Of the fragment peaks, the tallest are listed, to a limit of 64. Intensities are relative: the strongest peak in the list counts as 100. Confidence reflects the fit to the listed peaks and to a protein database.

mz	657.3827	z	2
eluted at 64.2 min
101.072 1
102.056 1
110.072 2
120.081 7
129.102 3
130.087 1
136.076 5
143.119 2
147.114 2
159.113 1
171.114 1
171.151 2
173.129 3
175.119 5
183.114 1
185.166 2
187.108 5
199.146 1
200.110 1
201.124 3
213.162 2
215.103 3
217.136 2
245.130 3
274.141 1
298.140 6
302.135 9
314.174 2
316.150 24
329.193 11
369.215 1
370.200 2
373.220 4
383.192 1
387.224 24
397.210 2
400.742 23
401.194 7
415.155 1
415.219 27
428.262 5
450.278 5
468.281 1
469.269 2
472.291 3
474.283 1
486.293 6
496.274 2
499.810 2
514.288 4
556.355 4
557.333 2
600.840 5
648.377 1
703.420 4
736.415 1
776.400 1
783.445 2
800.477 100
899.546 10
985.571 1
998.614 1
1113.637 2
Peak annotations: immonium F (120.081), a2 (173.129), y1 (175.119), b2-18 (183.114), int(DV-28) (187.108), b2 (201.124), int(DV) (215.103), int(PF-28) (217.136), int(PF) (245.130), b3-18 (298.140), int(SDV) (302.135), int(DVV) (314.174), b3 (316.150), y3 (329.193), int(PFK) (373.220), a4 (387.224), b4-18 (397.210), y7^2 (400.742), b4 (415.219), y4 (428.262), y8^2 (450.278), int(VPFK) (472.291), a5 (486.293), b5-18 (496.274), y9^2 (499.810), b5 (514.288), y5 (556.355), y11^2 (600.840), precursor-18^2 (648.377), y6 (703.420), y7-17 (783.445), y7 (800.477), y8 (899.546), b9 (985.571), y9 (998.614), y10 (1113.637)
Proposed sequence: LSDVVPFKVPGR
Confidence: very strong
Mods: none | Chemical formula: C61H100N16O16 | Monoisotopic mass: 1312.7503 Da | Error: +0.4 ppm | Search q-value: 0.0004 | Source protein: Trifunctional enzyme subunit beta, mitochondrial (HADHB, O46629) | Protein positions: 262-273 | Species: Bos taurus | Neutral mass: 1312.751 Da

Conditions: Sample origin: Bos taurus. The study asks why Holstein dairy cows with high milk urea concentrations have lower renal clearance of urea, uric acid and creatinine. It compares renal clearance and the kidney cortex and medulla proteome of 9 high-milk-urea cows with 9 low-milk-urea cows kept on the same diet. Recorded for this sample: strain: German Holstein; material: kidney cortex and medulla; medium: total mixed ration, 15% crude protein. Peptides were generated by digestion with trypsin. Run on Q Exactive HF.